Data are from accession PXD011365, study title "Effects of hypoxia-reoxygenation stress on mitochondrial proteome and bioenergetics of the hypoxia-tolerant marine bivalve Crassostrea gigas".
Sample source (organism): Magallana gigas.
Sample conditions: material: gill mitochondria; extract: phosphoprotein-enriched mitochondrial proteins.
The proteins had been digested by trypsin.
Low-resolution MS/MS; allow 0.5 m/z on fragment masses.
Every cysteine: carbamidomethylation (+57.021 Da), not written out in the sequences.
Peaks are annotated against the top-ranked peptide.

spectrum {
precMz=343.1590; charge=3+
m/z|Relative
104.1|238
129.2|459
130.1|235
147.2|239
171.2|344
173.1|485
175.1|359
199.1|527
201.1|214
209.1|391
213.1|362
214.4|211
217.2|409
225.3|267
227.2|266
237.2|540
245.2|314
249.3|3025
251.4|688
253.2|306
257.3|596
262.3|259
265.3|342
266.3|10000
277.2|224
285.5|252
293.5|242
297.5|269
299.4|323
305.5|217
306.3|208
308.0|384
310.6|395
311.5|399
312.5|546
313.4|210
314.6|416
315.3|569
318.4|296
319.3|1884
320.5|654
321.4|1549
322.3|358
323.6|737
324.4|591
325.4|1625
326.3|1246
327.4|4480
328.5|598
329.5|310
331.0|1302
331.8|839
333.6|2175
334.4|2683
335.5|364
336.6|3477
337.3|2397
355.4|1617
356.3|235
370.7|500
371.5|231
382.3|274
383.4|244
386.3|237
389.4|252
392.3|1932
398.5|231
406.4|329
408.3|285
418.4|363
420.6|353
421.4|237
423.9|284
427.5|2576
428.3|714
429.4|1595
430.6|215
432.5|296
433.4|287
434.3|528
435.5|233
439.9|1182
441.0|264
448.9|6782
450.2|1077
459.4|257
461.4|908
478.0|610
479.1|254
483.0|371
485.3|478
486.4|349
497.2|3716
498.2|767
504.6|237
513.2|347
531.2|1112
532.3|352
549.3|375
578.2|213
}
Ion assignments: {"y1": 175.1, "y3": 319.3, "y4": 434.3, "y5": 531.2, "y5 2+": 266.3, "y7 2+": 392.3, "y8 2+": 448.9, "b3": 382.3, "b4": 497.2, "b4 2+": 249.3, "b6 2+": 355.4, "b8 2+": 427.5, "y8-H2O 2+": 439.9, "p-H2O 3+": 337.3, "b4 isotope": 498.2, "y5 isotope": 532.3}
First choice: MIHDPDGSR
Confidence: high
Modified residues: none
Chemical formula: C41H66N14O15S
Calculated mass: 1026.4553 Da
Error: -0.1 ppm
Explained intensity: 44%
Bonds covered: 7 of 8